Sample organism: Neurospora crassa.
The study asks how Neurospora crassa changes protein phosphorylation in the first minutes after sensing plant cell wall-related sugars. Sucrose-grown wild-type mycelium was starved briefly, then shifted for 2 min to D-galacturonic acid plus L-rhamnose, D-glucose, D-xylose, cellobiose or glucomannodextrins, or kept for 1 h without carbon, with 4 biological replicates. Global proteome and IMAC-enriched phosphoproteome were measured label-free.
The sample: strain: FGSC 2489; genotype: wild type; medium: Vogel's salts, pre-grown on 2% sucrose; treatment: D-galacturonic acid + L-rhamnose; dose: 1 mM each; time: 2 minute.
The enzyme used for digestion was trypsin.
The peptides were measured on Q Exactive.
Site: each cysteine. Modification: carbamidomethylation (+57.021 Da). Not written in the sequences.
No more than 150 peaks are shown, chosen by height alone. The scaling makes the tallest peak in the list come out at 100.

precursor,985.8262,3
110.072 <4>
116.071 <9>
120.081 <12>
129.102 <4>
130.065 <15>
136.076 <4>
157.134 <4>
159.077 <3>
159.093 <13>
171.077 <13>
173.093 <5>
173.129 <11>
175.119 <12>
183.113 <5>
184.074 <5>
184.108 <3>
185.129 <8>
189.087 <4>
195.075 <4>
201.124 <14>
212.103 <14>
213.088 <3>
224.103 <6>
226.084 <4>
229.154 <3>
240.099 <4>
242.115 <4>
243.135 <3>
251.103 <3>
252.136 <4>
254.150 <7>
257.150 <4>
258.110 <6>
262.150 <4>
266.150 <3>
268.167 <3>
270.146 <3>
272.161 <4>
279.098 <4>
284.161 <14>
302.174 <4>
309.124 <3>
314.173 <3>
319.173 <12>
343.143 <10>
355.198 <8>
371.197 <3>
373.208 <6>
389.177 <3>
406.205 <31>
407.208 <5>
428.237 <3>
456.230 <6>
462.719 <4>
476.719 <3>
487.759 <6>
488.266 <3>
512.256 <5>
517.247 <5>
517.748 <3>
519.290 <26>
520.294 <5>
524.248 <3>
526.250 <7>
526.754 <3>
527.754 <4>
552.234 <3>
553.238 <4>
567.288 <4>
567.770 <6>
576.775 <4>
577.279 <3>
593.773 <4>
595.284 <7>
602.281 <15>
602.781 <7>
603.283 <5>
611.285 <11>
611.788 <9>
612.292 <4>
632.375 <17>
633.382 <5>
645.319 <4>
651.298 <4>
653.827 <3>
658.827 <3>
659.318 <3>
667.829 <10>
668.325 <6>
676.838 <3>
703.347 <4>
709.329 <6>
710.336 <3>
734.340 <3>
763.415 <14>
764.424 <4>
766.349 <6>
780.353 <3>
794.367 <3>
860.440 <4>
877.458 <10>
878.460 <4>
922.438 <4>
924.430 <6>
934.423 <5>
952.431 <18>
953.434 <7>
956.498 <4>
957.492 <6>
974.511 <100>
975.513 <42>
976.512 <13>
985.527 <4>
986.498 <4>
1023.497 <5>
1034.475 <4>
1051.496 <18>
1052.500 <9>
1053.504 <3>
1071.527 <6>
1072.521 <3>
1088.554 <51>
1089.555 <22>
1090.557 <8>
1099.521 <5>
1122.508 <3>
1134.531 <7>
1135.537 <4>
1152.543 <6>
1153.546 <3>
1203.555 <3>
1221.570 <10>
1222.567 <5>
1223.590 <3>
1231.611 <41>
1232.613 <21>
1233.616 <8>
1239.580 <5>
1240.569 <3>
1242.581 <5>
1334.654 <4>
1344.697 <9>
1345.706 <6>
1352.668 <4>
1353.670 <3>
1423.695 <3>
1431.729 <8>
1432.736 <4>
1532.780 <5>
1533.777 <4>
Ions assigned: 175.119 y1 +R, 262.150 y2 +S, 319.173 y3 +G, 406.205 y4 +S, 519.290 y5 +L, 632.375 y6 +L, 763.415 y7 +M, 877.458 y8 +N, 974.511 y9 +P, 487.759 y9^2, 1088.554 y10 +N, 1231.611 y11 +E(+14.02), 1344.697 y12 +L, 1431.729 y13 +S, 1532.780 y14 +T, 159.077 b2 +GT, 272.161 b3 +L, 595.284 b6 +EGH, 709.329 b7 +N, 766.349 b8 +G, 952.431 b9 +W, 476.719 b9^2, 1051.496 b10 +V, 526.250 b10^2, 1152.543 b11 +T, 576.775 b11^2, 1239.580 b12 +S, 1352.668 b13 +L, 676.838 b13^2, 1423.695 b14 +A, 389.177 y4-NH3, 373.208 y7-H2O^2, 956.498 y9-H2O, 957.492 y9-NH3, 1071.527 y10-NH3, 254.150 b3-H2O, 934.423 b9-H2O, 1034.475 b10-NH3, 517.247 b10-H2O^2, 1134.531 b11-H2O, 567.770 b11-H2O^2, 1221.570 b12-H2O, 611.285 b12-H2O^2, 1334.654 b13-H2O, 667.829 b13-H2O^2, 703.347 b14-H2O^2, 567.288 a6, 924.430 a9, 1023.497 a10, 157.134 int(LA-CO), 171.077 int(TS-H2O), 173.093 int(AT), 173.129 int(VT-CO), 183.113 int(VT-H2O), 184.108 int(NP-CO), 185.129 int(LA), 189.087 int(TS), 201.124 int(VT), 212.103 int(NP), 229.154 int(LE(+14.02)-CO), 240.099 int(E(+14.02)N-H2O), 243.135 int(LE), 257.150 int(LE(+14.02)), 258.110 int(E(+14.02)N), 284.161 int(TSL-H2O), 302.174 int(TSL), 343.143 int(PNM), 456.230 int(PNML), 110.072 H immonium, 159.093 W immonium, 407.208 y4 13C, 517.748 b10-H2O^2 13C, 520.294 y5 13C, 526.754 b10^2 13C, 577.279 b11^2 13C, 611.788 b12-H2O^2 13C, 612.292 b12-H2O^2 13C2, 633.382 y6 13C, 668.325 b13-H2O^2 13C, 710.336 b7 13C, 764.424 y7 13C, 878.460 y8 13C, 953.434 b9 13C, 975.513 y9 13C, 976.512 y9 13C2, 1052.500 b10 13C, 1053.504 b10 13C2, 1072.521 y10-NH3 13C, 1089.555 y10 13C, 1090.557 y10 13C2, 1135.537 b11-H2O 13C, 1153.546 b11 13C, 1222.567 b12-H2O 13C, 1232.613 y11 13C, 1233.616 y11 13C2, 1345.706 y12 13C, 1353.670 b13 13C, 1432.736 y13 13C, 1533.777 y14 13C
Candidate: GTLEGHNGWVTSLATSLE(+14.02)NPNMLLSGSR
Probability: 90%
PTMs: methylation on E18 | Calculated monoisotopic mass: 2954.4556 Da | Precursor mass error: +0.4 ppm | Cleavages seen: 24 of 27 | From protein: Small ribosomal subunit protein RACK1 (cpc-2, Q01369) | Location: 9-36 | Measured neutral mass: 2954.457 Da | Order not shown by the fragments: G1-T2, E4-H6